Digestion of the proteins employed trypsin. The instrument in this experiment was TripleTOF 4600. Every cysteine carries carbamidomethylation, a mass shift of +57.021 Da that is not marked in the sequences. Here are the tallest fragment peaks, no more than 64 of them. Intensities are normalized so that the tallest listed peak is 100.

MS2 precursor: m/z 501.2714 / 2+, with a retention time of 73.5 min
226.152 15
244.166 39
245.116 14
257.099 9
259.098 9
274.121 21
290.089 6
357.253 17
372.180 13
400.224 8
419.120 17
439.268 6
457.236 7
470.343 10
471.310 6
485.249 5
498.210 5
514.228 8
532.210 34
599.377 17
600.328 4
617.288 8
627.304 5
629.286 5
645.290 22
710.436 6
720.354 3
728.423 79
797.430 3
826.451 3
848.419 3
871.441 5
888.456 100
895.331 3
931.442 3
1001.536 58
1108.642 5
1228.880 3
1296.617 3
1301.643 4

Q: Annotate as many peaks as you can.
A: 244.166 is y2 +PK, 357.253 is y3 +L, 470.343 is y4 +L, 599.377 is y5 +E, 728.423 is y6 +E, 888.456 is y7 +C, 274.121 is b2 +LC, 532.210 is b4 +EE, 645.290 is b5 +L, 1001.536 is precursor, 372.180 is int(EEL)

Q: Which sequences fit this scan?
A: LCEELLPK
Match probability: 0.99

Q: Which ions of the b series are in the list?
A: b2, b4 and b5.

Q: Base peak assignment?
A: m/z 888.456: y7, the last 7 residues (CEELLPK), charge 1+.

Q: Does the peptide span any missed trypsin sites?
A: Zero.